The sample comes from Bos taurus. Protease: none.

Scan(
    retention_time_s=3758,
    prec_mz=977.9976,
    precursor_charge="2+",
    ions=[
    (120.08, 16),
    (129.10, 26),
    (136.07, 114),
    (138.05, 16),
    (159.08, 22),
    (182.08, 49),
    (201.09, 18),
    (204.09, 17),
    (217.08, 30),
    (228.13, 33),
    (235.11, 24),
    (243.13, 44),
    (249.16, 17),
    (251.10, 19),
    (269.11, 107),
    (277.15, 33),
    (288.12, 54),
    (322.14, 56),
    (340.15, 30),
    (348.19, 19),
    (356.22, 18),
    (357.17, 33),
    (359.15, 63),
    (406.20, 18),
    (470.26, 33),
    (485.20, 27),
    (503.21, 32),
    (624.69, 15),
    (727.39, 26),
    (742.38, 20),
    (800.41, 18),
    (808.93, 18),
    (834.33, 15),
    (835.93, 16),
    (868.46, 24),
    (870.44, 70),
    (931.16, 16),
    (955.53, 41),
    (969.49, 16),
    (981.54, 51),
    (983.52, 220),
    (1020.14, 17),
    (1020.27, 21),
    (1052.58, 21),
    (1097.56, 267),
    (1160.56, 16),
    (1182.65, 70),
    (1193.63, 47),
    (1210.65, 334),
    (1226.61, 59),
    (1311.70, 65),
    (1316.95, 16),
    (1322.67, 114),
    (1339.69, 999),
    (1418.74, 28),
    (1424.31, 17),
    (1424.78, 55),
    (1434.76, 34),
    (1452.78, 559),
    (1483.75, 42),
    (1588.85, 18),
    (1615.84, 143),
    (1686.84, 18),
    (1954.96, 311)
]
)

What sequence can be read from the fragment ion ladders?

The uncharged mass of the precursor at m/z 977.9976 (2+) is 1953.981 Da.

The y ladder begins at 19.018 (water plus a proton) and is read from the C-terminus:
y1 182.08: +163.06 = Y
y2 269.11: +87.03 = S
y3 340.15: +71.04 = A
y4 503.21: +163.06 = Y
y 1483.75: +980.54 = an unread stretch
Beyond the last y ion, up to the whole peptide (MH+): 471.24 = an unread stretch

Take a proton (1.007) as the start and read the b series from the N-terminus:
b2 217.08: +216.07 = a gap (could be D + T, or E + S, in either order)
b3 288.12: +71.04 = A
b4 359.15: +71.03 = A
b 742.38: +383.23 = an unread stretch
b 870.44: +128.06 = Q
b 983.52: +113.08 = L/I
b 1097.56: +114.04 = N
b 1210.65: +113.09 = L/I
b 1339.69: +129.04 = E
b 1452.78: +113.09 = L/I
b 1615.84: +163.06 = Y
From the last b ion to the whole peptide (MH+ - H2O): 321.14 = an unread stretch

Given the precursor mass, the b ion at 359.15 and the y ion at 1483.75 break bonds that are 113.10 apart: L/I
Given the precursor mass, the b ion at 742.38 and the y ion at 1483.75 break bonds that are 270.13 apart: a gap (could be N + R, in either order)

From these steps alone: {216.07}AAL{270.13}QLNLELYASY. Mass does not tell L from I, so L stands for either.

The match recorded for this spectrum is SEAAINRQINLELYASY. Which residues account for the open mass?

SE weighs 216.075, for the gap of 216.07.
NR weighs 270.144, for the gap of 270.13.
Calculated mass 1953.980 Da; observed 1953.981 Da.

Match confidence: 99%
Fragment annotation:
  136.07 imm(Y)
  159.08 internal AS
  182.08 y1
  201.09 internal EA
  217.08 b2
  228.13 internal IN
  235.11 internal YA
  243.13 internal LE
  249.16 internal LY-CO
  251.10 y2-H2O
  269.11 y2
  277.15 internal LY
  288.12 b3
  322.14 y3-H2O
  340.15 y3
  348.19 internal LYA
  356.22 internal LEL
  357.17 internal NLE
  359.15 b4
  406.20 internal ELY
  470.26 internal INLE
  485.20 y4-H2O
  503.21 y4
  742.38 b7
  870.44 b8
  955.53 a9
  969.49 precursor-NH3++
  983.52 b9
  1097.56 b10
  1182.65 a11
  1193.63 b11-NH3
  1210.65 b11
  1311.70 a12
  1322.67 b12-NH3
  1339.69 b12
  1424.78 a13
  1434.76 b13-H2O
  1452.78 b13
  1483.75 y12
  1615.84 b14